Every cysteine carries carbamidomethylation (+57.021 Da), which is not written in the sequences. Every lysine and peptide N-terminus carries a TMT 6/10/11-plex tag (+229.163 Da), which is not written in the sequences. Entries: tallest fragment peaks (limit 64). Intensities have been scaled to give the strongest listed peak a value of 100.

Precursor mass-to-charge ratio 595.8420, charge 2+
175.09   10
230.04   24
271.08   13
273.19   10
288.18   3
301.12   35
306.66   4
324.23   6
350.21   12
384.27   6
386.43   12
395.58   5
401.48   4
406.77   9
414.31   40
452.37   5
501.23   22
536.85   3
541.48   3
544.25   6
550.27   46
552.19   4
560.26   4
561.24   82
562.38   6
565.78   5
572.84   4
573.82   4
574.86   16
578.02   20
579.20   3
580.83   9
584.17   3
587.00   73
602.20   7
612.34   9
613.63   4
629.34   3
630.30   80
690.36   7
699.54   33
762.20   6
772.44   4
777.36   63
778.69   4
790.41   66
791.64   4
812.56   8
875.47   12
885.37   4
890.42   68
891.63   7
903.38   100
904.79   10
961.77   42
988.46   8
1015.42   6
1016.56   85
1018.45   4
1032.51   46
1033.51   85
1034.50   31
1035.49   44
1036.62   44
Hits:
#1 AISECLLR | near certain, 99%
PTMs: only the fixed ones | Chemical formula: C48[13C]4H92N13[15N]O15S | Mass error: +0.2 ppm | Matched intensity: 57% | Source protein: UBX domain-containing protein 4 (UBX4, P54730) | Location: 274-281
Ions assigned:
- 903.38: b6
- 1016.56: b7
- 561.24: y4
- 630.30: b4
- 587.00: precursor-H2O++
- 890.42: y7
- 790.41: b5
- 777.36: y6
- 414.31: b2
- 301.12: b1
- 501.23: b3
- 271.08: y2-NH3
- 875.47: a6
- 273.19: a1
- 175.09: y1
- 612.34: b4-H2O
- 690.36: y5
- 544.25: y4-NH3
- 562.38: y4 iso1
- 384.27: y3-NH3
- 772.44: b5-H2O
- 885.37: b6-H2O
- 288.18: y2

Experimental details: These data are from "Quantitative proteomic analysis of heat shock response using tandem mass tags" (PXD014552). The sample derives from Saccharomyces cerevisiae. Yeast proteome changes during the heat shock response were quantified with TMT 2-plex labelling to assess the precision of peptide-level quantitation using multinotch MS3. Each labelled mix combines two conditions, was fractionated by basic-pH reversed-phase chromatography, and was analysed as a series of fractions; three such experiments were run. Conditions of this sample: run type: fraction series; method: TMT 2-plex, multinotch SPS-MS3, Orbitrap Fusion; fraction: fraction 18. Fragment masses are of low resolution, good to about 0.5 m/z.